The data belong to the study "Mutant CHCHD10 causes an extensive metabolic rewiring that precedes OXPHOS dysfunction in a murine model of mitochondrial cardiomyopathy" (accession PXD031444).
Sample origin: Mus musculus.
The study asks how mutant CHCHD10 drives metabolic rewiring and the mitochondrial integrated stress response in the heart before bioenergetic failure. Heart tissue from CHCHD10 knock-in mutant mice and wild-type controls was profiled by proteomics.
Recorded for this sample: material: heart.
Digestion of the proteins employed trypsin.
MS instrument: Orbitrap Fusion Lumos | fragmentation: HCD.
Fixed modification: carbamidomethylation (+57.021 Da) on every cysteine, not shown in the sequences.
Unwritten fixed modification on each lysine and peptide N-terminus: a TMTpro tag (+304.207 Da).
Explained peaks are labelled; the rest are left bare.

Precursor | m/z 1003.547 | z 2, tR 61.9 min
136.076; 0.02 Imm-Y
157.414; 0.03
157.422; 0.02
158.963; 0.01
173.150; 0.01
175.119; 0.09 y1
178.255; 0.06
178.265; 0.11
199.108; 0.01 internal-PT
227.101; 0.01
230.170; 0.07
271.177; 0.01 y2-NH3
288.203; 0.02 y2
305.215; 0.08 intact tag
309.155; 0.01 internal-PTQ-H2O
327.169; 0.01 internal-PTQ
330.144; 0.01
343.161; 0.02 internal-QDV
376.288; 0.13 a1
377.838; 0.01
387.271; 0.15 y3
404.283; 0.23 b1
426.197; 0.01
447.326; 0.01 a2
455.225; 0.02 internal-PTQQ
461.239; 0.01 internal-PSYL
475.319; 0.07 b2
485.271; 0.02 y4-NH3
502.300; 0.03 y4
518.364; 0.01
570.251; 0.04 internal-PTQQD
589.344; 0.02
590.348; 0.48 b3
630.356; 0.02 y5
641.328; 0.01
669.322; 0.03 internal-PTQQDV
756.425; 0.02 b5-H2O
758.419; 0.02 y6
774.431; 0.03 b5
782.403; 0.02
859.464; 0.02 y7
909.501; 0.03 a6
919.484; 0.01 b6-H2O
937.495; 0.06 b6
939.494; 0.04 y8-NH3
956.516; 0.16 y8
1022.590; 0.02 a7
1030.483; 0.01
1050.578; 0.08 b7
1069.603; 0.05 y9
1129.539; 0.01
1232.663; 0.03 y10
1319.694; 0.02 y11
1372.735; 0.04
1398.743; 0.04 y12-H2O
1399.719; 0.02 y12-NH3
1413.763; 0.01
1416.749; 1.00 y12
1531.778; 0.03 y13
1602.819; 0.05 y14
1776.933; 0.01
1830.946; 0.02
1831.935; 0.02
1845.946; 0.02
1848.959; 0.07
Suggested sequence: VADPSYLPTQQDVLR, probability 99%
Modified residues: only the fixed ones
Bond coverage: 14 of 14
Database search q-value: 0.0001
Source protein: Guanine nucleotide-binding protein G(q) subunit alpha (Gnaq, P21279)
Taxon: Mus musculus
Neutral mass: 2005.079 Da